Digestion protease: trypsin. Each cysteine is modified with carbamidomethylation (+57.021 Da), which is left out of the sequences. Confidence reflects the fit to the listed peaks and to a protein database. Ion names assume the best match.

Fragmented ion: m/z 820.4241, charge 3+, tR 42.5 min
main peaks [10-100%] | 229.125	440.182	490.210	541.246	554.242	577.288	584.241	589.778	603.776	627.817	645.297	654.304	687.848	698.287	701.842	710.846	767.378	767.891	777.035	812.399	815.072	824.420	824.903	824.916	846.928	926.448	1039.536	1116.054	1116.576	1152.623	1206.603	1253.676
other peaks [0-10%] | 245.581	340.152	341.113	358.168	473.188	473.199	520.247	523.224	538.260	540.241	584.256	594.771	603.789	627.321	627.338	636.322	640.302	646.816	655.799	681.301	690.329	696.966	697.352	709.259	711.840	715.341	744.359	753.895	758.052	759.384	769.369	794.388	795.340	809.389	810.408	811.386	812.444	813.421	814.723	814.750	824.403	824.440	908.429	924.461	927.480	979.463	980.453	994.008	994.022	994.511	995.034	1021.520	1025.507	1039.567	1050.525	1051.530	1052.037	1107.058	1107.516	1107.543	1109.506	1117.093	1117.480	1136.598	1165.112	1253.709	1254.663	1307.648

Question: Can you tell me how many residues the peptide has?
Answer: 21 residues.

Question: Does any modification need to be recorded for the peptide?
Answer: The answer is yes: a diglycine remnant of ubiquitin on K17.

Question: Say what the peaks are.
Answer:
* 715.34 = y5+
* 812.40 = y6+ +P
* 926.45 = y7+ +N
* 1039.54 = y8+ +I
* 1152.62 = y9+ +I
* 1253.68 = y10+ +T
* 627.34 = y10++
* 846.93 = y14++
* 654.30 = b6+
* 767.38 = b7+ +I
* 979.46 = b9+ +PD
* 1107.52 = b10+ +Q
* 1206.60 = b11+ +V
* 603.79 = b11++
* 1307.65 = b12+ +T
* 710.85 = b13++ +I
* 824.42 = b15++ +IN
* 994.02 = b17++ +PK(gg)
* 1051.53 = b18++ +D
* 1116.05 = b19++ +E
* 697.35 = y5-H2O+
* 794.39 = y6-H2O+
* 908.43 = y7-H2O+
* 1021.52 = y8-H2O+
* 645.30 = b12-H2O++
* 701.84 = b13-H2O++
* 1107.06 = b19-H2O++
* 1107.54 = b19-NH3++
* 814.75 = p-NH3+++
* 358.17 = int K(gg)D
* 584.26 = int PK(gg)DE
* 815.07 = p-NH3+++ M+1
* 980.45 = b9+ M+1
* 994.51 = b17++ M+1
* 1052.04 = b18++ M+1
* 1254.66 = y10+ M+1

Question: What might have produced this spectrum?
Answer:
  MGPDRPIPDQVTIINPK(gg)DEPL (confidence 99%)

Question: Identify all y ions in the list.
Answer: y5, y6, y7, y8, y9, y10 and y14.

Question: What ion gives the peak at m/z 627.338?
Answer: The annotation at m/z 627.338 is y10++, which stands for the last 10 residues (TIINPKDEPL), charge 2+.

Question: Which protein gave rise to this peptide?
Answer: 40S ribosomal protein S3 (A0A7L5NVN2), residues 200 to 220.

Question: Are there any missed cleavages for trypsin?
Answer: None.